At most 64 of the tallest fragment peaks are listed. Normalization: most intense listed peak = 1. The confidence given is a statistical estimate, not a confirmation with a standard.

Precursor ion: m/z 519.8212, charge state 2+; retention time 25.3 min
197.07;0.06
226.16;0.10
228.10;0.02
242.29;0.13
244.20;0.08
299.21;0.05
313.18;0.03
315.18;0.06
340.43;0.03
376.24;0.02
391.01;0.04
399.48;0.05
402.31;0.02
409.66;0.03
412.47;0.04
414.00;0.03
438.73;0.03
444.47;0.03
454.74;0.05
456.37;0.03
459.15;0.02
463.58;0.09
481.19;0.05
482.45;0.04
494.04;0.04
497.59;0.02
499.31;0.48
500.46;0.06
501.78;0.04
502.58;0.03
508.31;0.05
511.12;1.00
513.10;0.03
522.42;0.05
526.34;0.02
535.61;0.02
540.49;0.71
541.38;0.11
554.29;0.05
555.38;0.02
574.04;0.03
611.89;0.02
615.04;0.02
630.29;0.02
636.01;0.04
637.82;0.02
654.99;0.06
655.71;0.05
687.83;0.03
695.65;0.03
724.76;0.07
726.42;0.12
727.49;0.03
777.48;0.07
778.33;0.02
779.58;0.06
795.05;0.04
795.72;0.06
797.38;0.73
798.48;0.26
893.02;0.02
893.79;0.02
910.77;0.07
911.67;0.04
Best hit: LKAADPKAPK
Assignment confidence: 0.99
Other possibilities: none close
Mods: none | Formula: C47H83N13O13 | Explained intensity: 70% | Backbone bonds with an ion: 6 of 9 | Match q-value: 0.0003 | Neutral mass: 1037.628 Da | Order not fixed by the main ion series: A4-D5, P6-K7, P9-K10
Ion assignments: 244.20 (y2), 315.18 (y3), 540.49 (y5), 726.42 (y7), 797.38 (y8), 463.58 (y9++), 242.29 (b2), 313.18 (b3), 499.31 (b5), 226.16 (y2-H2O), 777.48 (b8-H2O), 511.12 (parent-H2O++), 500.46 (b5 isotope), 541.38 (y5 isotope), 727.49 (y7 isotope), 798.48 (y8 isotope)

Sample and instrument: Bacteroids purified from nodules, proteins acetone-precipitated, reduced, alkylated, digested with trypsin/Lys-C, spiked with Hi3 Phos B standard; nanoACQUITY UPLC 100 min gradient, LTQ-Orbitrap. Sample conditions: material: root nodule bacteroids. Cleaved with trypsin. Peptides were fragmented with CID and the spectra were recorded on LTQ Orbitrap. Fragments were measured at unit resolution, so match them within 0.5 m/z.